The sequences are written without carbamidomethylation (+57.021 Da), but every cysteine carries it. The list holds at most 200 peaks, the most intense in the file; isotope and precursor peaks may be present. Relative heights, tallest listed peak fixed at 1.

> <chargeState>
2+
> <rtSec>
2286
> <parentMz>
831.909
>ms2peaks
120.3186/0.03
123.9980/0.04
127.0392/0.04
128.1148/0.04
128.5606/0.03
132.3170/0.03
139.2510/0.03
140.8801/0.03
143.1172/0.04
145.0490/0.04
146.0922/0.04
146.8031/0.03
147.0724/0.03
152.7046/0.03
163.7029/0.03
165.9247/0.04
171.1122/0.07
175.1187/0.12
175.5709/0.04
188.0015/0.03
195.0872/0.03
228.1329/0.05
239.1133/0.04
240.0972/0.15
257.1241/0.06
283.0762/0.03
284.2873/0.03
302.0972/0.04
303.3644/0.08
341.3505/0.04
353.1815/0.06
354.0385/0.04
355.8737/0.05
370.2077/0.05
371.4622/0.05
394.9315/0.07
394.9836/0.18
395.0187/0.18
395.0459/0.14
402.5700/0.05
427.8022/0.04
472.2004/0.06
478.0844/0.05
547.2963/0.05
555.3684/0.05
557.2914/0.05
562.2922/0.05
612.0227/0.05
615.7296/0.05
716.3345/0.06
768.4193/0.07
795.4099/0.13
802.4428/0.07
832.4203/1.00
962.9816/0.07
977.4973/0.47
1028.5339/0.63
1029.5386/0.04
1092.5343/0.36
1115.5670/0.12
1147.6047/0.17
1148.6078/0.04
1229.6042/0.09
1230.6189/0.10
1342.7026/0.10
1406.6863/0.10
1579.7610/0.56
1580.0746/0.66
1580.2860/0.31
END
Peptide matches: {"QQLNSPEASSSVLM[+15.9949]R": 0.90}
Chemical formula: C67H115N21O26S
Theoretical neutral mass: 1661.8043 Da
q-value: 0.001
Observed mass: 1661.803 Da
Order not shown by the fragments: N4-S5, P6-M14
Identified fragments: 175.1187 y(1), 239.1133 b(2)-H2O, 240.0972 b(2)-NH3, 257.1241 b(2), 353.1815 b(3)-NH3, 370.2077 b(3), 802.4428 y(8)-CH4SO, 1028.5339 y(10)-CH4SO, 1029.5386 y(10)-CH4SO 13C, 1092.5343 y(10), 1115.5670 y(11)-CH4SO, 1229.6042 y(12)-CH4SO, 1342.7026 y(13)-CH4SO, 1406.6863 y(13)

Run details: Source species: Schistosoma mansoni. Experimental condition: material: esophageal fragment of adult worm; time: adult, 45 days after mouse infection. The enzyme used for digestion was trypsin. MS instrument: Q Exactive HF.